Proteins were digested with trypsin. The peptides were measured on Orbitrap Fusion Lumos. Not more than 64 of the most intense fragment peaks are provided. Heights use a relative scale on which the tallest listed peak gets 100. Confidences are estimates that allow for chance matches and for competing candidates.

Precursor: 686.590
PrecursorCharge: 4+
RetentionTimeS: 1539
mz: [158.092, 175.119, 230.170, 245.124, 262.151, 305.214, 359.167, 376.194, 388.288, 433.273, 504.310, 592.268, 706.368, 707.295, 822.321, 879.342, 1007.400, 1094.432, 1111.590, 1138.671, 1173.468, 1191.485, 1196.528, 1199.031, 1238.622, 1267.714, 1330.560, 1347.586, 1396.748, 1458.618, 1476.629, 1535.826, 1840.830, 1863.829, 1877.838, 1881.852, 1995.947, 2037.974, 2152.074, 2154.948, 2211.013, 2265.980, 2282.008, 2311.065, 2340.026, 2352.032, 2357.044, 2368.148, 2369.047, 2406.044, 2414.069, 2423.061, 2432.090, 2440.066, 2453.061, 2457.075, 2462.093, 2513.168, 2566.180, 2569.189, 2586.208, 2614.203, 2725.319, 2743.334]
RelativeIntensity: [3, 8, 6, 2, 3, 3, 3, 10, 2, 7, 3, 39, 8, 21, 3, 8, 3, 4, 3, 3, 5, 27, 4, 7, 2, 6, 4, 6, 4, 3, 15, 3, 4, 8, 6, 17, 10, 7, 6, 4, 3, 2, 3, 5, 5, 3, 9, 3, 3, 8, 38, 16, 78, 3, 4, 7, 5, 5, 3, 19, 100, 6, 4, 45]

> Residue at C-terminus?
Residue: arginine (R).

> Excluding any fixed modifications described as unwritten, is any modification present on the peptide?
Yes, a TMTpro tag on the N-terminus and a TMTpro tag on K5.

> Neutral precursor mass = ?
2742.331 Da, calculated as (m/z − 1.00728) × 4.

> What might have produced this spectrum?
  [TMTpro]-QASDK[TMTpro]EERPSQGDDSENSR (confident)

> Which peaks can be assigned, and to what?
{"y1 +R": 175.119, "y2 +S": 262.151, "y3 +N": 376.194, "y5 +SE": 592.268, "y6 +D": 707.295, "y7 +D": 822.321, "y8 +G": 879.342, "y9 +Q": 1007.400, "y10 +S": 1094.432, "y11 +P": 1191.485, "y12 +R": 1347.586, "y13 +E": 1476.629, "y15 +K[TMTpro]E": 2037.974, "y18 +ASD": 2311.065, "b1 +[TMTpro]-Q": 433.273, "b2 +A": 504.310, "b4 +SD": 706.368, "b5 +K[TMTpro]": 1138.671, "b6 +E": 1267.714, "b7 +E": 1396.748, "b14": 2152.074, "b16 +SE": 2368.148, "y1-NH3": 158.092, "y2-NH3": 245.124, "y3-NH3": 359.167, "y11-H2O": 1173.468, "y12-NH3": 1330.560, "y13-H2O": 1458.618, "b8-NH3": 1535.826, "parent": 2743.334, "cleaved tag": 305.214}

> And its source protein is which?
Afadin (Afdn, Q9QZQ1), residues 179 to 197.

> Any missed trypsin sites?
After K5; 1 in total.

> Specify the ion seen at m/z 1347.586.
For m/z 1347.586, the assignment is y12: the last 12 residues (RPSQGDDSENSR), charge 1+.

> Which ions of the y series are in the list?
y1, y2, y3, y5, y6, y7, y8, y9, y10, y11, y12, y13, y15 and y18.